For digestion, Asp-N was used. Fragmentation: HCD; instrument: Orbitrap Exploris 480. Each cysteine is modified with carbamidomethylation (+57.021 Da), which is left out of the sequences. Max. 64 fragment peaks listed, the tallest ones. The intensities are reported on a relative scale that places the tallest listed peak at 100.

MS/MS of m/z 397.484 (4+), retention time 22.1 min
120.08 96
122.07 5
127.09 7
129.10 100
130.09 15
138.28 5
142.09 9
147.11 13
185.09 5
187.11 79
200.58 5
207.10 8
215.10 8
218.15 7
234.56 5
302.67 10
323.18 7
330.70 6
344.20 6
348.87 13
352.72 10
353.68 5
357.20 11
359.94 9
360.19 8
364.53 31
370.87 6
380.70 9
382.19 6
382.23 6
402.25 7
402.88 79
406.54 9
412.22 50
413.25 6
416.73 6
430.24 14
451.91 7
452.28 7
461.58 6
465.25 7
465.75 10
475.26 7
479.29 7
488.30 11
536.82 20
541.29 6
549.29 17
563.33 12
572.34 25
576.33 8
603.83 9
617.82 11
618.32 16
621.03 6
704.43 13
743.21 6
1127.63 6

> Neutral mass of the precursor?
Result 1585.907 Da; calc: (m/z − 1.00728) × 4.

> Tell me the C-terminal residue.
Lysine, written K.

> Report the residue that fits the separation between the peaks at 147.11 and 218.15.
The match is alanine (A): gap 71.04, residue mass 71.04.

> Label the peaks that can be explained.
147.11  y1 +K
218.15  y2 +A
576.33  y5 +ETK
704.43  y6 +K
352.72  y6^2
402.25  y7^2 +V
488.30  y9^2 +TA
536.82  y10^2 +P
572.34  y11^2 +A
215.10  b2 +DV
357.20  b7^2
129.10  y1-H2O
130.09  y1-NH3
344.20  y6-NH3^2
479.29  y9-H2O^2
563.33  y11-H2O^2
187.11  a2

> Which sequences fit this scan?
DVTKAPTAVKETKAK (prob. 0.99)

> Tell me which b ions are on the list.
b2 and b7.

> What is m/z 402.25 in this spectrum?
The ion at m/z 402.25 is y7^2, corresponding to the last 7 residues (VKETKAK), charge 2+.

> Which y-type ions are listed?
y1, y2, y5, y6, y7, y9, y10 and y11.

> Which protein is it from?
60S ribosomal protein L13 (LOC113497028, A0A7E5VV98), residues 206 to 220.